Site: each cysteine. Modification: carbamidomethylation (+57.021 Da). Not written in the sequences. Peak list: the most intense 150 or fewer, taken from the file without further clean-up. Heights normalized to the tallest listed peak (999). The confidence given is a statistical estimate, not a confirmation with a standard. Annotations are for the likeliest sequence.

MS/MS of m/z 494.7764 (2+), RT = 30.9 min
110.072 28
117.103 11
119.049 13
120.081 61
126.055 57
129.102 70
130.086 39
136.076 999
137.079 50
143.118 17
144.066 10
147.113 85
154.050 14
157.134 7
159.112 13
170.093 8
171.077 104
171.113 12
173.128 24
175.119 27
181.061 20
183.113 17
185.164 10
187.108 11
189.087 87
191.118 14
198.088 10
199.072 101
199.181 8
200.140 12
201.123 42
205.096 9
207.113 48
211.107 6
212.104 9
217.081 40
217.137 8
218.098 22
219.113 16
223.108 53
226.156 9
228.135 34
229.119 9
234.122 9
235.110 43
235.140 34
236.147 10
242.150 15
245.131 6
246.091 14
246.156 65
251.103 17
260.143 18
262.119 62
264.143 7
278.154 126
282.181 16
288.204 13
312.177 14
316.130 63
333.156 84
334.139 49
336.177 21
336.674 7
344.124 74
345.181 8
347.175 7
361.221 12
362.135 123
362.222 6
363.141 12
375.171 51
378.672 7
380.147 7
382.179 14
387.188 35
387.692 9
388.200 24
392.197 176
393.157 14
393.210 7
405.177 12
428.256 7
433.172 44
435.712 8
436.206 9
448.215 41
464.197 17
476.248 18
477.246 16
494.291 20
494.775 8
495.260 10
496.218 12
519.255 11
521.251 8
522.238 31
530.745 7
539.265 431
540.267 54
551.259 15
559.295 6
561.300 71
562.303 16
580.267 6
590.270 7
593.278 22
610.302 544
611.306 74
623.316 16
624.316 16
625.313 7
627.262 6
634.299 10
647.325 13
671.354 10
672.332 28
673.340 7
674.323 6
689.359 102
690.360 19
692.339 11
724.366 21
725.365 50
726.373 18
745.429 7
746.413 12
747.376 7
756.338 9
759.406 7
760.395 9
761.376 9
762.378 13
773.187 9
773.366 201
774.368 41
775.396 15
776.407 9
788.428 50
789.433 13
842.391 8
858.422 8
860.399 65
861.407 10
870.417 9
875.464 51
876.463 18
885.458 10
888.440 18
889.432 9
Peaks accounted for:
mz,ion
173.128,a2+
175.119,y1+
183.113,b2-H2O+
201.123,b2+
246.156,y2+
282.181,b3-H2O+
336.177,y6-H2O++
345.181,y6++
448.215,y4+
494.775,precursor++
561.300,y5+
562.303,y5+ isotope
671.354,y6-H2O+
672.332,y6-NH3+
673.340,y6-NH3+ isotope
689.359,y6+
690.360,y6+ isotope
788.428,y7+
789.433,y7+ isotope
875.464,y8+
876.463,y8+ isotope
Sequence: LSVQLSDAR (confidence 90%)
PTMs: none
Elemental formula: C41H73N13O15
Calculated monoisotopic mass: 987.5349 Da
Error: +3.4 ppm
Share of listed intensity explained: 11%
Taxon: Mus musculus
Measured neutral mass: 987.538 Da
Order not fixed by the main ion series: S6-D7

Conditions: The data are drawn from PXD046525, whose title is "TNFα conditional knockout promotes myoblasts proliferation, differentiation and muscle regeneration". The material is from Mus musculus. The digesting enzyme was trypsin. Data were collected with HCD fragmentation on Orbitrap Exploris 480.